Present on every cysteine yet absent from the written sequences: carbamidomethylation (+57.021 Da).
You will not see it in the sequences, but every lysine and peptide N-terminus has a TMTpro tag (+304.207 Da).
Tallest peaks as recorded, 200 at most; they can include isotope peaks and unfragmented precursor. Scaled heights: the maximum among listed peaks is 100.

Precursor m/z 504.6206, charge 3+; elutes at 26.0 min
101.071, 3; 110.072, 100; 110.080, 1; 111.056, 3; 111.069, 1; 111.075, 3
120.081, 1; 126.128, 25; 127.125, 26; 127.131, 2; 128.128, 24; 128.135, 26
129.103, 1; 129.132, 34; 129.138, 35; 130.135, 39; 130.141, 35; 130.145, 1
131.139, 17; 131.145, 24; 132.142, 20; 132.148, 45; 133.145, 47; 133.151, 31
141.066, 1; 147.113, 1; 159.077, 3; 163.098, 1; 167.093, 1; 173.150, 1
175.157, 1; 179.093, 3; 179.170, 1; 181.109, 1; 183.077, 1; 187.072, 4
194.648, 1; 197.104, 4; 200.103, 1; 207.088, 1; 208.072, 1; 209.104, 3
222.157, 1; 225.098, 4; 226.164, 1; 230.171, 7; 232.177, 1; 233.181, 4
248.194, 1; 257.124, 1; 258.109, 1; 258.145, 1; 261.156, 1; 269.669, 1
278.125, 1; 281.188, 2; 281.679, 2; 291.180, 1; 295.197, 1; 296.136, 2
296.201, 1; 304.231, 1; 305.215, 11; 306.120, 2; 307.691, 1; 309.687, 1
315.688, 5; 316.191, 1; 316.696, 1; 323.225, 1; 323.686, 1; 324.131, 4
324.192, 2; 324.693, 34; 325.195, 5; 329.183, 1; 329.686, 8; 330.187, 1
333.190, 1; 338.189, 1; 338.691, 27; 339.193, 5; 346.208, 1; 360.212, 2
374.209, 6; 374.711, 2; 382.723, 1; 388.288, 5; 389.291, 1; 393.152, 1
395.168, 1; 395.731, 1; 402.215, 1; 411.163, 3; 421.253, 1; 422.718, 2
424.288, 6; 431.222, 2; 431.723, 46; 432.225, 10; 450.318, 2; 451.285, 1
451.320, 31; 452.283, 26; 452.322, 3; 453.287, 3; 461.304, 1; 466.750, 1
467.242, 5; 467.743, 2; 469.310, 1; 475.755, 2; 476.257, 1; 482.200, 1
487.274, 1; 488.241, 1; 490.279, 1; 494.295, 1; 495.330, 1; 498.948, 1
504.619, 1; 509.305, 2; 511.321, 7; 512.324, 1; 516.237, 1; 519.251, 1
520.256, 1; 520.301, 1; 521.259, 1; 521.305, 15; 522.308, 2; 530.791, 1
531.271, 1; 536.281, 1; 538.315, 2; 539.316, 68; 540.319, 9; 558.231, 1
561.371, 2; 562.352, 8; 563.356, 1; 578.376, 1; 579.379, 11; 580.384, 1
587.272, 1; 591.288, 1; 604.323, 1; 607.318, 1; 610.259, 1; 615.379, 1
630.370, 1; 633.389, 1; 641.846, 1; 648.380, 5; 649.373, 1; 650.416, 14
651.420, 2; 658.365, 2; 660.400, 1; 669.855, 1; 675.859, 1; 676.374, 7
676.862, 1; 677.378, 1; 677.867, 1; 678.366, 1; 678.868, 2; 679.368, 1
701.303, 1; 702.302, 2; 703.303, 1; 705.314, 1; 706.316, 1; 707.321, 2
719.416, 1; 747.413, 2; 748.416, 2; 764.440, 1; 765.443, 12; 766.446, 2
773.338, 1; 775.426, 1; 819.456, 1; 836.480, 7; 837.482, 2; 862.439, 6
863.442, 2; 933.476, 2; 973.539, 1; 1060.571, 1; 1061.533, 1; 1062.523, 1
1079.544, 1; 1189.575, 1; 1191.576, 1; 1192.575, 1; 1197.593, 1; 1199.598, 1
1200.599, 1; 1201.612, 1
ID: FSHADAQK 99%
Modified residues: only the fixed ones | Formula: C55[13C]14H108N14[15N]4O19 | Calculated mass: 1510.8389 Da | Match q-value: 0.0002 | From protein: Zinc finger protein 638 (ZNF638, Q14966)
Assigned peaks: 101.071 -> imm. Q | 110.072 -> imm. H | 120.081 -> imm. F | 126.128 -> reporter | 127.125 -> reporter | 127.131 -> reporter | 128.128 -> reporter | 128.135 -> reporter | 129.132 -> reporter | 129.138 -> reporter | 130.135 -> reporter | 130.141 -> reporter | 130.145 -> reporter | 131.139 -> reporter | 131.145 -> reporter | 132.142 -> reporter | 132.148 -> reporter | 133.145 -> reporter | 133.151 -> reporter | 159.077 -> internal-AD-28 | 181.109 -> internal-HA-28 | 187.072 -> internal-AD | 197.104 -> internal-SH-28 | 200.103 -> internal-AQ | 207.088 -> internal-SH-18 | 209.104 -> internal-HA | 225.098 -> internal-SH | 226.164 -> y1(2+) | 258.109 -> internal-ADA | 278.125 -> internal-SHA-18 | 281.679 -> y2-17(2+) | 296.136 -> internal-SHA | 305.215 -> cleaved tag | 324.131 -> internal-HAD | 329.686 -> b3-18(2+) | 330.187 -> b3-18(2+)+i | 338.691 -> b3(2+) | 339.193 -> b3(2+)+i | 374.209 -> b4(2+) | 374.711 -> b4(2+)+i | 395.168 -> internal-HADA | 411.163 -> internal-SHAD | 422.718 -> b5-18(2+) | 424.288 -> a1 | 431.723 -> b5(2+) | 432.225 -> b5(2+)+i | 451.320 -> y1 | 452.283 -> b1 | 452.322 -> y1+i | 453.287 -> b1+i | 467.242 -> b6(2+) | 467.743 -> b6(2+)+i | 487.274 -> y6(2+) | 498.948 -> parent-17(3+) | 504.619 -> parent(3+) | 511.321 -> a2 | 512.324 -> a2+i | 521.305 -> b2-18 | 522.308 -> b2-18+i | 530.791 -> y7(2+) | 531.271 -> b7(2+) | 539.316 -> b2 | 540.319 -> b2+i | 561.371 -> y2-18 | 562.352 -> y2-17 | 563.356 -> y2-17+i | 579.379 -> y2 | 580.384 -> y2+i | 633.389 -> y3-17 | 648.380 -> a3 | 650.416 -> y3 | 651.420 -> y3+i | 658.365 -> b3-18 | 676.374 -> b3 | 677.378 -> b3+i | 719.416 -> a4 | 747.413 -> b4 | 748.416 -> y4-17 | 765.443 -> y4 | 766.446 -> y4+i | 819.456 -> y5-17 | 836.480 -> y5 | 837.482 -> y5+i | 862.439 -> b5 | 863.442 -> b5+i | 933.476 -> b6 | 973.539 -> y6 | 1060.571 -> y7 | 1061.533 -> b7

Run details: Sample details: organism: Homo sapiens; influenza A virus; strain: A549; material: cells; fraction: F14. Enzyme: trypsin. The experiment used HCD for fragmentation.